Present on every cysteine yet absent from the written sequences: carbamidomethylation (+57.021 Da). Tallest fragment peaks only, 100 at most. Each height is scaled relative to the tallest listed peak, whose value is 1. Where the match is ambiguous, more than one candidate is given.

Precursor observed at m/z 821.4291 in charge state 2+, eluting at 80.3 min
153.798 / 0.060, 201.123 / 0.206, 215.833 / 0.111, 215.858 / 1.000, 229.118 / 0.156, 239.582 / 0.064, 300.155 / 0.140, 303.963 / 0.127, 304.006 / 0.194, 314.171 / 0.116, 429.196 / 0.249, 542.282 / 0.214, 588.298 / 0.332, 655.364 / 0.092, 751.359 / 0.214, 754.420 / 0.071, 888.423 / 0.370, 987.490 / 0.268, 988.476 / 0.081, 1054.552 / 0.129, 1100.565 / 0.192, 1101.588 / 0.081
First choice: DLAEILVHYPESQK
Certainty: confident, 99%
Not ruled out: none found
Formula: C74H116N18O24 | Calculated monoisotopic mass: 1640.8410 Da | Precursor mass error: +1.6 ppm | Bonds covered: 8 of 13 | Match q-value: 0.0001 | Measured neutral mass: 1640.844 Da
Identified fragments: a2 = 201.12, b2 = 229.12, b3 = 300.16, LAE internal = 314.17, b4 = 429.20, b5 = 542.28, y5 = 588.30, b6 = 655.36, y6 = 751.36, y7 = 888.42, y8 = 987.49, b9 = 1054.55, y9 = 1100.57

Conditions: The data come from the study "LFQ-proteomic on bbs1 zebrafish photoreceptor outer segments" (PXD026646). Sample source (organism): Danio rerio. Sample conditions: material: photoreceptor outer segments (retina); genotype: bbs1 knockout; time: adult, 5 months; extract: sucrose gradient enriched outer segments. Cleavage enzyme: trypsin. Instrument = Q Exactive HF; fragmentation = HCD.